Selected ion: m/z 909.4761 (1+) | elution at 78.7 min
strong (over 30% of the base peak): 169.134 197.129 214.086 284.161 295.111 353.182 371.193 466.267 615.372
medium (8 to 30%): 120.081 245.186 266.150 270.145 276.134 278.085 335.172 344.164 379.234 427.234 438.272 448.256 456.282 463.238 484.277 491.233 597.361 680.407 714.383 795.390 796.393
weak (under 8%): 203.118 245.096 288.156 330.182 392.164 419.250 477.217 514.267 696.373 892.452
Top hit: FM[Oxidation]PVSSLI [0.99]
Mods: oxidation on M2; Calculated mass: 908.4677 Da; Error: +1.2 ppm; Explained intensity: 52%; Species: Homo sapiens; Precursor neutral mass: 908.469 Da; Order not shown by the fragments: F1-M2
Fragment matches: F immonium at 120.08, y2 at 245.19, internal PVS-H2O at 266.15, internal SSL-H2O at 270.15, internal PVS at 284.16, internal SSL at 288.16, b2 at 295.11, internal M[Oxidation]PV at 344.16, internal PVSS at 371.19, b3 at 392.16, y4 at 419.25, b4-CH4SO at 427.23, a4 at 463.24, internal PVSSL at 484.28, b4 at 491.23, b5-CH4SO at 514.27, y6-H2O at 597.36, y6 at 615.37, b7-CH4SO at 714.38, parent-NH3 at 892.45

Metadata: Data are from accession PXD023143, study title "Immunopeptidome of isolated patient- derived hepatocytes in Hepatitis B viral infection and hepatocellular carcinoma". The sample was sourced from Homo sapiens. Note that the peptides were measured with no protease digestion. Spectra were recorded on Orbitrap Fusion Lumos using HCD fragmentation.